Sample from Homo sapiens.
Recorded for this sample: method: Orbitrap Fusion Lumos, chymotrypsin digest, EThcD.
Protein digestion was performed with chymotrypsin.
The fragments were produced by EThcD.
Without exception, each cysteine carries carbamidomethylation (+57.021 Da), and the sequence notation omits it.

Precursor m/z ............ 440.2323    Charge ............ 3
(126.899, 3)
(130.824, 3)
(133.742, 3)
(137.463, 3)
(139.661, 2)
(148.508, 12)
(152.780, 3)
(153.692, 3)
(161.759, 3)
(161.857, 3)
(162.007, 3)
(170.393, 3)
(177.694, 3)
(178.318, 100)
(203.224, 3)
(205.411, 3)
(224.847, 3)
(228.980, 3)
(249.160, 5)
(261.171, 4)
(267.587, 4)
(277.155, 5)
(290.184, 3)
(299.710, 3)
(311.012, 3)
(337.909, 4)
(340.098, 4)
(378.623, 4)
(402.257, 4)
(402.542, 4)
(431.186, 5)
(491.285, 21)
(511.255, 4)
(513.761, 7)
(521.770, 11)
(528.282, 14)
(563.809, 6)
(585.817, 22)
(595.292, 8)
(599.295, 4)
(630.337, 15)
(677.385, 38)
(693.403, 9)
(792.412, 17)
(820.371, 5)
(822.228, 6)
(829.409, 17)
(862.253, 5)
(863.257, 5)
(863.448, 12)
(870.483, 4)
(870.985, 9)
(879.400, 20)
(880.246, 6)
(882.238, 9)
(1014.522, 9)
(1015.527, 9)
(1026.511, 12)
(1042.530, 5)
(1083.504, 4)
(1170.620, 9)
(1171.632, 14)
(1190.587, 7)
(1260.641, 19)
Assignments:
  693.403 y(6)+
  1042.530 y(9)+
  521.770 y(9)++
  491.285 z(4)+
  677.385 z(6)+
  792.412 z(7)+
  863.448 z(8)+
  1026.511 z(9)+
  513.761 z(9)++
  595.292 z(10)++
  277.155 b(2)+
  511.255 b(4)+
  528.282 c(4)+
  829.409 c(7)+
  1014.522 c(9)+
  1170.620 c(10)+
  585.817 c(10)++
  1190.587 z(10)+H+
  249.160 a(2)+
  1015.527 c(9)+ 13C
ID: IYYADSVKGRF, 99%
Mods: none
Monoisotopic mass: 1317.6717 Da
Mass error: +2.5 ppm
Explained intensity: 42%
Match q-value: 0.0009